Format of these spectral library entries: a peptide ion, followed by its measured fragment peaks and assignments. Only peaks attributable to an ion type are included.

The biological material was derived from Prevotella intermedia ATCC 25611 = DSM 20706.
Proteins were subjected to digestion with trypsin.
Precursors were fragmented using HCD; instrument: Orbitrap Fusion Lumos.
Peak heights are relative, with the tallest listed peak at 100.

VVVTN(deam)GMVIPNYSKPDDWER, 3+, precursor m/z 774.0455
<peak mz="136.075" i="10"/> = immonium Y
<peak mz="159.091" i="5"/> = immonium W
<peak mz="171.149" i="51"/> = a2
<peak mz="173.128" i="13"/> = int VT-CO
<peak mz="175.118" i="9"/> = y1
<peak mz="199.143" i="58"/> = b2
<peak mz="201.123" i="15"/> = int VT
<peak mz="212.103" i="6"/> = int PN
<peak mz="288.137" i="7"/> = int GMV
<peak mz="298.211" i="7"/> = b3
<peak mz="304.095" i="8"/> = int N(deam)GM
<peak mz="375.168" i="9"/> = int PNY
<peak mz="403.163" i="13"/> = int N(deam)GMV
<peak mz="490.241" i="12"/> = y3
<peak mz="590.293" i="7"/> = int PNYSK
<peak mz="605.268" i="10"/> = y4
<peak mz="695.308" i="6"/> = y11-NH3^2
<peak mz="703.818" i="49"/> = y11^2
<peak mz="760.360" i="17"/> = y12^2
<peak mz="809.893" i="6"/> = y13^2
<peak mz="810.394" i="8"/> = y13^2 isotope
<peak mz="817.345" i="29"/> = y6
<peak mz="903.923" i="5"/> = y15^2
<peak mz="945.440" i="6"/> = y7
<peak mz="961.438" i="15"/> = y16^2
<peak mz="1011.965" i="14"/> = y17^2
<peak mz="1032.470" i="12"/> = y8
<peak mz="1195.534" i="6"/> = y9
<peak mz="1309.577" i="5"/> = y10
<peak mz="1310.577" i="6"/> = y10 isotope
<peak mz="1406.629" i="100"/> = y11
<peak mz="1519.706" i="9"/> = y12
<peak mz="1520.716" i="11"/> = y12 isotope
Chance of being right: 0.99